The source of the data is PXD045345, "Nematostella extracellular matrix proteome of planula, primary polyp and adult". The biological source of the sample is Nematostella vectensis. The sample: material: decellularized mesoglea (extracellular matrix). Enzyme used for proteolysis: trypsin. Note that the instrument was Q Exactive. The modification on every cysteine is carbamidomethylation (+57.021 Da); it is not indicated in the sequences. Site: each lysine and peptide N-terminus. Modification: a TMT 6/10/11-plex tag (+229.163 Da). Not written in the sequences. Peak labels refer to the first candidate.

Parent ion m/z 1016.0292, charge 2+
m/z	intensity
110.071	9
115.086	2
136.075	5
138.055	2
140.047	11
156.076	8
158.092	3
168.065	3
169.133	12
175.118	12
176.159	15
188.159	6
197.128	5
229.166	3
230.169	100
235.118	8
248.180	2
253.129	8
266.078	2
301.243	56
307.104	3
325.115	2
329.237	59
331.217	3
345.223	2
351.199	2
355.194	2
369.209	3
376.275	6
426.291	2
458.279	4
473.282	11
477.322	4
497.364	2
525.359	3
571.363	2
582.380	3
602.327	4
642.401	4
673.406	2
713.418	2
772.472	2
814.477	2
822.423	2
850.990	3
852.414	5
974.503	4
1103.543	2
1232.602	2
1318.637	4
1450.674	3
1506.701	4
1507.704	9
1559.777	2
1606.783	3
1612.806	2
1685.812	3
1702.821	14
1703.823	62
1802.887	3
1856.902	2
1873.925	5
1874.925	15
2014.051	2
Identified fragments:
- 158.09: y1-17
- 175.12: y1
- 230.17: intact tag
- 301.24: a1
- 329.24: b1
- 345.22: y3
- 426.29: b2
- 473.28: y4
- 497.36: a3
- 525.36: b3
- 582.38: b4
- 602.33: y5
- 713.42: b5
- 814.48: y7
- 974.50: y8
- 1103.54: y9
- 1318.64: y11
- 1506.70: y13
- 1702.82: y15
Sequence: VPVGMSQECVLEQGLR
Confidence: 99%
Formula: C83[13C]4H148N23[15N]O27S2
Precursor mass error: -2.6 ppm
Matched intensity: 53%
Bonds covered: 12 of 15
Protein: FAS1 domain-containing protein (NEMVEDRAFT_v1g238669, A7RJ38)
Position in protein: 64-79
Observed mass: 2030.044 Da
Stretches of unproven order: S6-Q7, V10-L11, G14-L15